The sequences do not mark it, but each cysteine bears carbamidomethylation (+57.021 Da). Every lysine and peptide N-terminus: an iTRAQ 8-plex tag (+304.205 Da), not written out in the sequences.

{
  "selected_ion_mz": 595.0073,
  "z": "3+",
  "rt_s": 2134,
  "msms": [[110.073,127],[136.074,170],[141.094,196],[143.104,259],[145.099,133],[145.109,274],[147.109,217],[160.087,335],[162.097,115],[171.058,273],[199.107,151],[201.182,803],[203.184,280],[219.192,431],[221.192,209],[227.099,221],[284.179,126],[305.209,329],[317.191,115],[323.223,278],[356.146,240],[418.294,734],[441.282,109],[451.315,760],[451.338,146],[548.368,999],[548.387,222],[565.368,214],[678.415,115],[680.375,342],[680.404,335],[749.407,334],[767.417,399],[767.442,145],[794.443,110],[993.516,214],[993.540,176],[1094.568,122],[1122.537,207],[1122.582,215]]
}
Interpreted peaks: 305.209 -> tag ion, 356.146 -> internal PEE, 418.294 -> b(1), 451.315 -> y(1), 548.368 -> y(2), 565.368 -> b(2), 680.404 -> b(3), 749.407 -> b(4)-H2O, 767.417 -> b(4), 993.516 -> b(6), 1094.568 -> a(7), 1122.582 -> b(7)
Putative peptide: IFDSPEELPK (very strong)
Modified residues: only the fixed ones
Elemental formula: C68[13C]14H131N17[15N]2O24
Monoisotopic mass: 1782.0025 Da
Precursor error: -1.3 ppm
Share of listed intensity explained: 44%
Bond coverage: 8 of 9
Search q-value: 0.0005
Protein's organism: Mus musculus
Measured neutral mass: 1782.000 Da
Residues the ladder does not order: P5-E6

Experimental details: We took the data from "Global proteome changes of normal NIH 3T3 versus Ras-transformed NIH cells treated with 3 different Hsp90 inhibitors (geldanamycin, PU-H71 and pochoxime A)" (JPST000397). The sample comes from Mus musculus. Recorded for this sample: material: cultured fibroblast cells; time: 24 h treatment; medium: DMEM with 10% fetal bovine serum; mixed in run: normal NIH-3T3 and Ras-transformed NIH-3T3 cells treated with vehicle (DMSO), geldanamycin, PU-H71 or pochoxime A. Proteins were cut into peptides with trypsin. Tandem mass spectra were obtained on TripleTOF 5600.